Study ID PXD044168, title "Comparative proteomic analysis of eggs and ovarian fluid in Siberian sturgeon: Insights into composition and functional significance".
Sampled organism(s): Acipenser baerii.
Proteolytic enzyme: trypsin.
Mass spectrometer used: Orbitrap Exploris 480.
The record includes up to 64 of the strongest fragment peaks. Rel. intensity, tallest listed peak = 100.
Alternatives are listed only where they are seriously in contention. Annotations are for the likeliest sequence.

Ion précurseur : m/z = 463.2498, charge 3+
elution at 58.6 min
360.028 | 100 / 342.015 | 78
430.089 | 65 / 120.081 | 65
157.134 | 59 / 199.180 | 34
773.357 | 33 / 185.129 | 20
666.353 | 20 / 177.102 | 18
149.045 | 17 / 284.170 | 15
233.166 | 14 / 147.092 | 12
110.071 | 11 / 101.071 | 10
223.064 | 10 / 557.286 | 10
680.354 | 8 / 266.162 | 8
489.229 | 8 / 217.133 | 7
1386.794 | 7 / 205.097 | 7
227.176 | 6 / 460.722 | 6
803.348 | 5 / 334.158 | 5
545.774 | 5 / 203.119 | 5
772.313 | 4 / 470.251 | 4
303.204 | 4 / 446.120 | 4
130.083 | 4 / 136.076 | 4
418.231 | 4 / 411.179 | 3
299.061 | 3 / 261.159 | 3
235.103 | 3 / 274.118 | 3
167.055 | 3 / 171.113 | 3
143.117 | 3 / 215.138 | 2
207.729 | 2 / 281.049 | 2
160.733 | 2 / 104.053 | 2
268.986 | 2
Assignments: 110.071 Imm-H | 120.081 Imm-F | 157.134 a2 | 185.129 b2 | 266.162 y2-H2O | 284.170 y2 | 411.179 int. SWH | 460.722 y7^2 | 470.251 y3 | 489.229 y8^2 | 545.774 y9^2 | 557.286 y4 | 773.357 y6
Likeliest peptide: ALLLGFSESWHK
Estimated confidence: 0.99
Monoisotopic mass: 1386.7296 Da
Error: -1.5 ppm
Backbone bonds with an ion: 8 of 11
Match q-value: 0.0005
Protein match: Vitellogenin (EOD39_12989, A0A662YPP2)
Position in protein: 1283-1294
Observed mass: 1386.728 Da
Stretches of unproven order: A1-L2, S7-E8, H11-K12